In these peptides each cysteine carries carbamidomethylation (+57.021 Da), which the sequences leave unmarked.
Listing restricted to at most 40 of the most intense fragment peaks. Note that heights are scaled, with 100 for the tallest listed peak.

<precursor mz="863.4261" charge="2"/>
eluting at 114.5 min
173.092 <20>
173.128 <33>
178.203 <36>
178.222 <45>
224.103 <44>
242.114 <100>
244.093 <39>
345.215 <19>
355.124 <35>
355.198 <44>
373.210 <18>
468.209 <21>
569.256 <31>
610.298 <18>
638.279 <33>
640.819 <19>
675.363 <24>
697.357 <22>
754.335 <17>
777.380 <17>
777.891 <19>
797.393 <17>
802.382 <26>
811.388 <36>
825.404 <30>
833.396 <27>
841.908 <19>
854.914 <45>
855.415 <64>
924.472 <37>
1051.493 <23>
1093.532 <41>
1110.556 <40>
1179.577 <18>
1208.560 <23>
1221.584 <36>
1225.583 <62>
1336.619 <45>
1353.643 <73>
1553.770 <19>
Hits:
  ATSIQDWVQKTIAEN and a sodium ion in place of a proton (+21.982 Da), position not fixed by the fragments (90%)
Precursor neutral mass: 1724.838 Da
Fragment annotation: 173.092: b2; 242.114: b3-H2O; 244.093: int. QD; 345.215: a4; 355.124: y3; 355.198: b4-H2O; 373.210: b4; 468.209: y4; 569.256: y5; 697.357: y6; 777.380: y13(2+); 797.393: b14(2+); 802.382: b7; 825.404: y7; 854.914: prec-NH3(2+); 855.415: prec-NH3(2+) iso1; 924.472: y8; 1093.532: y9-NH3; 1110.556: y9; 1208.560: y10-NH3; 1225.583: y10; 1336.619: y11-NH3; 1353.643: y11; 1553.770: y13

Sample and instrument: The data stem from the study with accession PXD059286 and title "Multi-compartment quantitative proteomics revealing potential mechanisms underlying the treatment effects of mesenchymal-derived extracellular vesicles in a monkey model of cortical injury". Taxon: Macaca mulatta. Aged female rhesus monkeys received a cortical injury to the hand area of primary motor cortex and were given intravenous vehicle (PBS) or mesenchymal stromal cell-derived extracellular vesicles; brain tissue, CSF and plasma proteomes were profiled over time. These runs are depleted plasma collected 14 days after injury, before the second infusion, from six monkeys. Conditions of this sample: material: depleted plasma; health: cortical injury of primary motor cortex; time: 14 days after injury (before second infusion). The digest was prepared with trypsin. Acquisition details: instrument Orbitrap Fusion Lumos, fragmentation HCD.